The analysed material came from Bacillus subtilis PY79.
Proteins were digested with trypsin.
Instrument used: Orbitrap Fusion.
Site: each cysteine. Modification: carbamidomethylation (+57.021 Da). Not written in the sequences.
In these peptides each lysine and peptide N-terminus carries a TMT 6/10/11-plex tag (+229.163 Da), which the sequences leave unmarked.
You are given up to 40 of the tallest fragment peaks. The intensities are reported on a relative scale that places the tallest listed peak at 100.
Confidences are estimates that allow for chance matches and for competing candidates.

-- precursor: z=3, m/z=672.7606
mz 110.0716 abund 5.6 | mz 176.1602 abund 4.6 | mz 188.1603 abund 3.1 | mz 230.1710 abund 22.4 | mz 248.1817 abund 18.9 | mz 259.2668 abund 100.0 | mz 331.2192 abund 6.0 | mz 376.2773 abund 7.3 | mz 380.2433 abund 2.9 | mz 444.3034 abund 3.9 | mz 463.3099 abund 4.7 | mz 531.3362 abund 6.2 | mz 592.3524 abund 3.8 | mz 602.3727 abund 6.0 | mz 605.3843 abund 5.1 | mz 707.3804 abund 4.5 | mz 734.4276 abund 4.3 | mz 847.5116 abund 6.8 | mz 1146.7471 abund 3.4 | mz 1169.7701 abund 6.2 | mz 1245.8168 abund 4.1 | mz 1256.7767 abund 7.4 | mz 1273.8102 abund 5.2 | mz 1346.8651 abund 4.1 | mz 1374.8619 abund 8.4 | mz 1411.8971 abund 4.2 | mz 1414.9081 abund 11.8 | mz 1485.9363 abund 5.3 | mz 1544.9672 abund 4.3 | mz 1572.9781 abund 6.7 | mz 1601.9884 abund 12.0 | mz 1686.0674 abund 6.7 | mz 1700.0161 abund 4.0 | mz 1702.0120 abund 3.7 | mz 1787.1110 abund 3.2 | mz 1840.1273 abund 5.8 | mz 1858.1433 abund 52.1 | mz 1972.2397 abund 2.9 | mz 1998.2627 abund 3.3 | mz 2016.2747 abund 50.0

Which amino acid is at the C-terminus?
Lysine, symbol K.

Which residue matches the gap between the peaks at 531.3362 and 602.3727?
The residue mass of alanine (A) is 71.0371, which matches the gap of 71.0365.

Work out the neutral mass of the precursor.
2015.260 Da. Working: subtract the proton mass 1.00728 from the m/z, then multiply by 3.

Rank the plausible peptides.
TISAPLKLETQK - 0.99

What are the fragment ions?
230.1710 [tag ion] | 331.2192 [b1] | 376.2773 [y1] | 444.3034 [b2] | 531.3362 [b3] | 602.3727 [b4] | 605.3843 [y3] | 734.4276 [y4] | 847.5116 [y5] | 1169.7701 [b7] | 1411.8971 [b9] | 1414.9081 [y8] | 1485.9363 [y9] | 1572.9781 [y10] | 1686.0674 [y11] | 2016.2747 [p]

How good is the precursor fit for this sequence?
Compared with the calculated m/z (672.7606), the error amounts to 0.0 ppm.